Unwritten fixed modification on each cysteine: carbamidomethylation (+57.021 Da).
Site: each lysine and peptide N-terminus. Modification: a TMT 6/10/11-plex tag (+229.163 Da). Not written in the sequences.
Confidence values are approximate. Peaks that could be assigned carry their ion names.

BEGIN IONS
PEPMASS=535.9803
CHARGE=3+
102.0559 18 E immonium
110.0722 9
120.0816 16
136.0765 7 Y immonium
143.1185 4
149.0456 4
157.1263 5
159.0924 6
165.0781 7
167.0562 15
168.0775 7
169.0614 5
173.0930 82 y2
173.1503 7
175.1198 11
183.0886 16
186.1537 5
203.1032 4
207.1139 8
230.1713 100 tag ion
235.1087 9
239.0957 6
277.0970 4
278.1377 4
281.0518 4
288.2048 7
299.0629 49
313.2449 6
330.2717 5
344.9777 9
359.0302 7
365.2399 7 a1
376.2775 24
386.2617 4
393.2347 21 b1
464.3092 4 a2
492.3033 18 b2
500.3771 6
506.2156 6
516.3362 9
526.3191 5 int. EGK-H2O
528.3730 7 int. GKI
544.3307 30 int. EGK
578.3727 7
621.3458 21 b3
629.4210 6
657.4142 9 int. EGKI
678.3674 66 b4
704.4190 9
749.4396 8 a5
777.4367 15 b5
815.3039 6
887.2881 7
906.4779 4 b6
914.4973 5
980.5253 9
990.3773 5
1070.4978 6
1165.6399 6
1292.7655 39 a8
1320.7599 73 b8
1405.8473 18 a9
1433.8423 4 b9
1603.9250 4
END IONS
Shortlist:
1. YVEGVEGKIPG (confidence 99%)
Formula: C68[13C]8H122N14[15N]2O21
Matched intensity: 61%
Bond coverage: 8 of 10
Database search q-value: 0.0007
Protein: ABC-type transporter, periplasmic component (H16_A0935, Q0KD40)
Taxon: Cupriavidus necator
Precursor neutral mass: 1604.919 Da
Residues the ladder does not order: G7-K8, P10-G11

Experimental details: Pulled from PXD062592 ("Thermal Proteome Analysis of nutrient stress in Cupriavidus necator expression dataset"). The sample derives from Cupriavidus necator H16. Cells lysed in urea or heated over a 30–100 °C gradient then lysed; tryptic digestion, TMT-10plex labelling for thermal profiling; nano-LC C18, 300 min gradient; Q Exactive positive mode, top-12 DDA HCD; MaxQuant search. Sample conditions: strain: H16; material: cells. Proteins were proteolysed with trypsin. Source instrument: Q Exactive. Charge deconvolution was applied to those fragments whose charge was readable.